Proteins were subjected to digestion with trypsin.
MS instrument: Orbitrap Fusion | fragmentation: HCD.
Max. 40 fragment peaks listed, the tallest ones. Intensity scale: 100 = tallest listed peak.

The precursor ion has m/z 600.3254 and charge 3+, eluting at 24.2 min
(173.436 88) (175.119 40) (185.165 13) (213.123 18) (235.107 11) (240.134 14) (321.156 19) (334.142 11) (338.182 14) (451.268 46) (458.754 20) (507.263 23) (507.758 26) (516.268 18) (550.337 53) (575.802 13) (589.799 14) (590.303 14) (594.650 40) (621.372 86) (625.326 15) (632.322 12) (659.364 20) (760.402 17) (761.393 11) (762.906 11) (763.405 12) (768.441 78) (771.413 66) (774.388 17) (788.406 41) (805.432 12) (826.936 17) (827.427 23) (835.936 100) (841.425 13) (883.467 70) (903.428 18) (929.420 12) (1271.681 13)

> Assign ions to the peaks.
y1 (175.12) | b2-18 (240.13) | y2-17 (321.16) | int DFA (334.14) | y2 (338.18) | y3 (451.27) | b7^2 (458.75) | b8-18^2 (507.26) | b8-17^2 (507.76) | b8^2 (516.27) | y4 (550.34) | b9^2 (589.80) | b9^2 M+1 (590.30) | precursor-17^3 (594.65) | y5 (621.37) | b10^2 (625.33) | y12-17^2 (762.91) | y12-17^2 M+1 (763.41) | y6 (768.44) | y12^2 (771.41) | b6 (788.41) | y13-18^2 (826.94) | y13-17^2 (827.43) | y13^2 (835.94) | y7 (883.47) | y10 (1271.68)

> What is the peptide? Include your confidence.
KENRPYKDFAVLYR (0.99)